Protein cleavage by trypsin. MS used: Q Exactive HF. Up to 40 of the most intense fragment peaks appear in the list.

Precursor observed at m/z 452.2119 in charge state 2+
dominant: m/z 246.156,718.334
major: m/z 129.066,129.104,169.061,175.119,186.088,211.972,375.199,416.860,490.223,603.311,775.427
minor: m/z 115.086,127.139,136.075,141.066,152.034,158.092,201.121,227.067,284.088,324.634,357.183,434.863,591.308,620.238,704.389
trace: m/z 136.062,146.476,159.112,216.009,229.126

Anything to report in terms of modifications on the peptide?
No, none to report.

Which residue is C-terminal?
R, arginine.

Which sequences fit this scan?
GQDLDEAR
Reliability: almost certain

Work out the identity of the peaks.
ion	m/z
a2	158.092
b2-NH3	169.061
y1	175.119
b2	186.088
y2-NH3	229.126
y2	246.156
b3-NH3	284.088
y3-H2O	357.183
y3	375.199
y4	490.223
y5	603.311
y6	718.334

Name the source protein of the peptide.
ATP synthase epsilon chain (atpC, P58646, Escherichia coli), residues 87 to 94.